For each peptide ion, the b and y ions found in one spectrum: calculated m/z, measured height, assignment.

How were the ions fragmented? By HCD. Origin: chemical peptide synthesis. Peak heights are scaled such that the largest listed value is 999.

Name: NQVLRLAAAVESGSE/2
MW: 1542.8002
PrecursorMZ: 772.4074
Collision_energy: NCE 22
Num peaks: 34
148.06 101 y1
235.09 231 y2
243.11 141 b2
292.11 140 y3
342.18 104 b3
379.15 484 y4
433.76 20 b8^2
455.26 36 b4
469.28 204 b9^2
508.19 819 y5
518.82 220 b10^2
583.34 259 b11^2
607.26 384 y6
611.36 60 b5
626.85 150 b12^2
655.36 70 b13^2
678.29 245 y7
698.88 218 b14^2
715.39 7 y14^2
724.45 88 b6
749.33 223 y8
795.48 372 b7
820.37 46 y9
866.52 389 b8
933.45 27 y10
937.56 535 b9
1036.63 999 b10
1089.55 50 y11
1165.67 422 b11
1202.64 74 y12
1252.70 106 b12
1301.71 58 y13
1309.72 95 b13
1396.75 7 b14

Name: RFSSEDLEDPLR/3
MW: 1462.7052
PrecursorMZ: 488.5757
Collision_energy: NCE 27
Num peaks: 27
175.12 75 y1
193.13 102 y3^2
239.62 1 b4^2
250.65 27 y4^2
288.20 31 y2
304.15 10 b5^2
304.18 22 b2
315.17 7 y5^2
361.66 29 b6^2
371.71 21 y6^2
385.26 727 y3
391.21 55 b3
418.20 17 b7^2
429.22 3 y7^2
478.24 91 b4
482.72 6 b8^2
500.28 457 y4
540.24 1 b9^2
607.28 177 b5
629.33 519 y5
722.31 999 b6
742.41 65 y6
835.39 229 b7
857.44 48 y7
964.44 20 b8
986.48 2 y8
1079.46 14 b9

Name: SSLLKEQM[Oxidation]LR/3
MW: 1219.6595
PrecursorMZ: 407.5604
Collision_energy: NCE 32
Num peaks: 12
175.07 385 b2
175.12 230 y1
288.16 15 b3
288.20 104 y2
410.72 987 y6^2
467.26 730 y7^2
523.80 210 y8^2
563.30 313 y4
567.32 137 y9^2
692.34 999 y5
820.43 427 y6
933.52 90 y7

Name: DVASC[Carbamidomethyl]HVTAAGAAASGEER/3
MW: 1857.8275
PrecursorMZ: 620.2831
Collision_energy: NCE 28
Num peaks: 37
175.12 61 y1
215.10 234 b2
286.14 51 b3
289.13 37 y5^2
304.16 127 y2
324.65 32 y6^2
360.17 31 y7^2
395.69 11 y8^2
433.20 43 y3
435.69 11 b8^2
459.72 9 y10^2
471.21 68 b9^2
490.23 475 y4
506.73 102 b10^2
535.24 521 b11^2
570.76 463 b12^2
577.26 970 y5
606.28 212 b13^2
641.80 46 b14^2
648.29 999 y6
670.26 30 b6
685.31 28 b15^2
719.33 609 y7
743.84 28 y15^2
769.33 78 b7
787.35 82 y16^2
790.37 110 y8
822.87 424 y17^2
847.39 340 y9
870.38 71 b8
918.43 99 y10
941.41 145 b9
1012.45 147 b10
1069.47 283 b11
1090.51 80 y12
1140.51 203 b12
1211.55 48 b13

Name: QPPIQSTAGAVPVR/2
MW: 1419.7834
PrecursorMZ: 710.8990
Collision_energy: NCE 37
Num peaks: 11
175.12 398 y1
371.24 438 y3
470.31 94 y4
598.37 187 y6
646.87 161 y13^2
669.40 198 y7
770.45 313 y8
857.48 867 y9
985.54 373 y10
1098.63 149 y11
1195.68 999 y12

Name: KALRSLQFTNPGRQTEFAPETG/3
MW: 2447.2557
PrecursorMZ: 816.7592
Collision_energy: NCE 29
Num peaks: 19
177.09 126 y2
306.13 12 y3
399.25 10 b7^2
403.18 340 y4
472.79 12 b8^2
474.22 44 y5
523.31 10 b9^2
580.33 41 b10^2
735.42 19 b13^2
797.50 13 b7
799.45 16 b14^2
849.97 21 b15^2
914.49 237 b16^2
944.57 10 b8
988.03 262 b17^2
1023.55 999 b18^2
1136.60 210 b20^2
1159.66 17 b10
1289.61 20 y12

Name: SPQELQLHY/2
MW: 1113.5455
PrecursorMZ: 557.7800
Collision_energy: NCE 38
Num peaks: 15
182.08 70 y1
185.09 230 b2
313.15 89 b3
319.14 999 y2
432.22 228 y3
442.19 126 b4
467.24 14 b8^2
514.26 157 y8^2
555.28 54 b5
560.28 103 y4
673.37 179 y5
683.34 110 b6
802.41 200 y6
930.47 110 y7
1027.52 12 y8

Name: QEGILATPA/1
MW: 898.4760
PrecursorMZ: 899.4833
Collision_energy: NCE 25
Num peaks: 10
187.11 136 y2
258.11 48 b2
288.16 102 y3
315.13 92 b3
428.21 288 b4
472.28 44 y5
541.30 256 b5
612.34 378 b6
713.38 999 b7
810.44 25 b8

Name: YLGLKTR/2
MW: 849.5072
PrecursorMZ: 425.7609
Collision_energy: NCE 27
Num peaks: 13
175.12 27 y1
259.18 8 y4^2
276.17 39 y2
277.15 159 b2
287.69 233 y5^2
334.18 72 b3
344.23 363 y6^2
404.26 123 y3
447.26 6 b4
517.35 53 y4
574.37 999 y5
676.40 3 b6
687.45 109 y6